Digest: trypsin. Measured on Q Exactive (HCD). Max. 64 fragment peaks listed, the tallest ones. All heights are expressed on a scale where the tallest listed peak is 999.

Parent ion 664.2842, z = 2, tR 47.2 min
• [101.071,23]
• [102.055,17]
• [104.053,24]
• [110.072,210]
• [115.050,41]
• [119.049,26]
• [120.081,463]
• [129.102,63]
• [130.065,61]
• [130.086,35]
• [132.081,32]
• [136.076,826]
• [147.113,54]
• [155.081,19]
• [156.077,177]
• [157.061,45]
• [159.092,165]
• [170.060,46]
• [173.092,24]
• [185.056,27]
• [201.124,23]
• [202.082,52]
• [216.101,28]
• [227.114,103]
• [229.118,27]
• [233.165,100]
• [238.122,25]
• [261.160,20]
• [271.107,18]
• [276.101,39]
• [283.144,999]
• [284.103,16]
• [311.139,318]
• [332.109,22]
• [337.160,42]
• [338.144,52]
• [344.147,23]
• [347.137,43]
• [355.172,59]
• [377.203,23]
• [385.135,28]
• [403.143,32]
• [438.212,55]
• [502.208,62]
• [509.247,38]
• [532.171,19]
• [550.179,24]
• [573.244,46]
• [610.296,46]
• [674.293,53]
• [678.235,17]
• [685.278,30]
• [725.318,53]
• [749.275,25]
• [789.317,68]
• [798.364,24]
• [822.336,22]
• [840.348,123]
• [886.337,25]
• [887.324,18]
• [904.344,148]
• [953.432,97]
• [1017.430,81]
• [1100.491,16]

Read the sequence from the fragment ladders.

Neutral mass 1326.554 Da (precursor m/z 664.2842, 2+).

For the y series, read from the C-terminus and start from water plus a proton (19.018):
y1 156.077: +137.059 = H
y2 227.114: +71.037 = A
y3 355.172: +128.058 = Q
y4 502.208: +147.036 = M(+15.99)
y5 573.244: +71.036 = A
y6 674.293: +101.049 = T
y7 789.317: +115.024 = D
y8 904.344: +115.027 = D
y9 1017.430: +113.086 = L/I
From the final y ion to the full peptide (MH+): 310.13 = a gap consistent with F + Y

These steps get as far as (310.13 Da)LDDTAM(ox)QAH, leaving the gaps open. L = Leu or Ile.

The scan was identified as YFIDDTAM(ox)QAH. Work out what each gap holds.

- YF: calculated 310.132, observed 310.13
Total: 1326.555 Da calculated, 1326.554 Da from the precursor.

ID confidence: confident
Identified fragments:
101.071,imm(Q)
104.053,imm(M)
110.072,imm(H)
120.081,imm(F)
136.076,imm(Y)
155.081,internal-TA-H2O
156.077,y1
173.092,internal-TA
201.124,internal-ID-CO
227.114,y2
229.118,internal-ID
233.165,internal-FI-CO
261.160,internal-FI
276.101,internal-M(ox)Q
283.144,a2
311.139,b2
332.109,internal-DDT
337.160,y3-H2O
338.144,y3-NH3
344.147,internal-IDD
347.137,internal-AM(ox)Q
355.172,y3
403.143,internal-DDTA
438.212,y4-CH4SO
502.208,y4
509.247,y5-CH4SO
573.244,y5
610.296,y6-CH4SO
674.293,y6
725.318,y7-CH4SO
789.317,y7
840.348,y8-CH4SO
886.337,y8-H2O
887.324,y8-NH3
904.344,y8
953.432,y9-CH4SO
1017.430,y9